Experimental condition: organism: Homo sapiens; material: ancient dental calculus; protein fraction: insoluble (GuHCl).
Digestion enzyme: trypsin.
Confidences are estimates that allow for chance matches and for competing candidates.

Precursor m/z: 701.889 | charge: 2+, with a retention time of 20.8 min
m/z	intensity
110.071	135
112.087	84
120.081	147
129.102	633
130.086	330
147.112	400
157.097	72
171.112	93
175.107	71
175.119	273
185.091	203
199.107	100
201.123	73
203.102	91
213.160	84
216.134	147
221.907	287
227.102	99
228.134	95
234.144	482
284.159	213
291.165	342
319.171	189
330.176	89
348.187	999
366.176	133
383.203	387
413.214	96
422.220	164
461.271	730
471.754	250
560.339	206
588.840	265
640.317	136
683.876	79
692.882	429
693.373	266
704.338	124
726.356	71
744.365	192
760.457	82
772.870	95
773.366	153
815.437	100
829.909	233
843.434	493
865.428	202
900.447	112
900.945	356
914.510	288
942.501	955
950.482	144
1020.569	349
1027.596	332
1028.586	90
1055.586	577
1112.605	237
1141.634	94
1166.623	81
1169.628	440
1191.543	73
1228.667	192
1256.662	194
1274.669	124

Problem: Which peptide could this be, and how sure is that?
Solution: PERPYTVVLGGSK, 99%

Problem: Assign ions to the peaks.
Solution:
112.087 → imm(R-NH3)
129.102 → y1-H2O
130.086 → y1-NH3
147.112 → y1
171.112 → LG internal
199.107 → a2
201.123 → TV internal
213.160 → VL internal
216.134 → y2-H2O
227.102 → b2
228.134 → LGG internal
234.144 → y2
291.165 → y3
330.176 → y4-H2O
348.187 → y4
366.176 → b3-NH3
383.203 → b3
413.214 → b7-H2O++
422.220 → b7++
461.271 → y5
471.754 → b8++
560.339 → y6
588.840 → y11++
692.882 → prec-H2O++
693.373 → prec-NH3++
726.356 → b6-H2O
744.365 → b6
760.457 → y8
815.437 → a7
843.434 → b7
914.510 → a8
942.501 → b8
1020.569 → y10
1027.596 → a9
1055.586 → b9
1112.605 → b10
1141.634 → a11
1169.628 → b11
1228.667 → a12
1256.662 → b12

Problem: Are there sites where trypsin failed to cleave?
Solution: Missed sites: 0.

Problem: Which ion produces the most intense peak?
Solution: Peak at m/z 348.187, assigned y4: the last 4 residues (GGSK), charge 1+.

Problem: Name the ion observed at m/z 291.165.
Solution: The m/z 291.165 peak is y3, meaning the last 3 residues (GSK), charge 1+.

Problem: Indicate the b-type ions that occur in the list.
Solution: b2, b3, b6, b7, b8, b9, b10, b11 and b12.